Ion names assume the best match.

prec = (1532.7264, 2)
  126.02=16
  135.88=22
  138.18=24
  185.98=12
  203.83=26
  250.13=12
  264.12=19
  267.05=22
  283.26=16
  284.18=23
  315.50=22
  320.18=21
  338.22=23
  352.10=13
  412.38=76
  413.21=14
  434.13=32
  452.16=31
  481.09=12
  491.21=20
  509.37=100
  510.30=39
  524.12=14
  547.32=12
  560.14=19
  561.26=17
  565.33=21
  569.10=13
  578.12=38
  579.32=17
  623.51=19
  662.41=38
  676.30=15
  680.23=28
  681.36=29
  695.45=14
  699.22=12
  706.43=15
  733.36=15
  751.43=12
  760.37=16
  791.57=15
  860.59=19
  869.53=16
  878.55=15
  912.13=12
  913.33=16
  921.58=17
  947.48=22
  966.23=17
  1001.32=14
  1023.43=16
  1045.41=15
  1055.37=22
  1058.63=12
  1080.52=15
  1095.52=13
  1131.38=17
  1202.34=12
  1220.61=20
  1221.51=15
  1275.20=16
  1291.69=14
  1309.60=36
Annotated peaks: 315.50 y3; 412.38 y4; 509.37 y5; 676.30 y6; 1045.41 y10; 878.55 y17(2+); 267.05 b2; 338.22 b3; 452.16 b4; 565.33 b5; 680.23 b6; 751.43 b7; 1023.43 b10; 1309.60 b13; 706.43 y7-H3PO4; 860.59 y9-H3PO4; 947.48 y10-H3PO4; 320.18 b3-H2O; 434.13 b4-H2O; 547.32 b5-H2O; 662.41 b6-H2O; 733.36 b7-H2O; 1220.61 b12-H2O; 1291.69 b13-H2O; 413.21 y4+i; 510.30 y5+i
Interpretation: EHANIDAQSGSQAPNPSTTISPGKS(ph)PPPAK
ID confidence: 85%
Alternative assignments: EHANIDAQSGSQAPNPSTTIS(ph)PGKSPPPAK 10%
Too few site-determining ions to place the modification firmly.
PTMs: phosphorylation on S25
Elemental formula: C126H203N38O49P
Calculated monoisotopic mass: 3063.4299 Da
Error: +2.7 ppm
Explained intensity: 52%
Protein: NAD-dependent protein deacetylase sirtuin-2 (Sirt2, Q8VDQ8)
Protein positions: 348-377
Residues whose order the peaks leave open: E1-H2, Q8-G10, S11-A13, P14-I20, S21-K24, P28-K30

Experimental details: Source species: Mus musculus. Spectra were acquired on Orbitrap Fusion Lumos. Fragment tolerance: 0.5 m/z.